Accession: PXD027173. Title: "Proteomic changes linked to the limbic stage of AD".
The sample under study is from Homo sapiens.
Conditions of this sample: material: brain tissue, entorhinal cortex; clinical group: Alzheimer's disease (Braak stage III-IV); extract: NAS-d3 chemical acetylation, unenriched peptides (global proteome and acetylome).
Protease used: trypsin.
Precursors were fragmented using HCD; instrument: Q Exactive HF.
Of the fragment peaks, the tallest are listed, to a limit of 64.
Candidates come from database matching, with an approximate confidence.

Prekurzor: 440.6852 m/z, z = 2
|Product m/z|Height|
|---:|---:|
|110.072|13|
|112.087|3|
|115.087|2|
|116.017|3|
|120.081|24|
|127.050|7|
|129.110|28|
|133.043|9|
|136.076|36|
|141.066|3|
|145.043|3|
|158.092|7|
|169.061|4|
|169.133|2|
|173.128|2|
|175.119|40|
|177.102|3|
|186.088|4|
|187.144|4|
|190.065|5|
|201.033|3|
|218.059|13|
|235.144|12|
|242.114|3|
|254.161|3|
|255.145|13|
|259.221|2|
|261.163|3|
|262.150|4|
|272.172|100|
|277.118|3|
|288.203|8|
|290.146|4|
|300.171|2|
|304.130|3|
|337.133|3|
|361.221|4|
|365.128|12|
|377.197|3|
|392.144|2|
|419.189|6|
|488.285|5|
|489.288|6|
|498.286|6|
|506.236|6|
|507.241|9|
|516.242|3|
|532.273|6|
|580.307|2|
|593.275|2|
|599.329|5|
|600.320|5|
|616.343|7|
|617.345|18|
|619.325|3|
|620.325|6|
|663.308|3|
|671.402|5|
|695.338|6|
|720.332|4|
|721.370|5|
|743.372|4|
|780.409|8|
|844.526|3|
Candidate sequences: {"C[Carbamidomethyl]GFEDPR": "95%"}
Modifications: carbamidomethylation on C1
Molecular formula: C36H53N11O13S
Monoisotopic mass: 879.3545 Da
Error: +1.5 ppm
Backbone bonds with an ion: 5 of 6
Protein match: Plectin (PLEC, Q15149)
Protein positions: 4494-4500
Species: Homo sapiens
Order not shown by the fragments: E4-D5
Peak assignments: 112.087 -> imm R-17, 120.081 -> imm F, 133.043 -> a1, 158.092 -> y1-17, 175.119 -> y1, 190.065 -> a2, 218.059 -> b2, 254.161 -> y2-18, 255.145 -> y2-17, 272.172 -> y2, 277.118 -> int(FE), 337.133 -> a3, 365.128 -> b3, 392.144 -> int(FED), 516.242 -> y4, 663.308 -> y5, 720.332 -> y6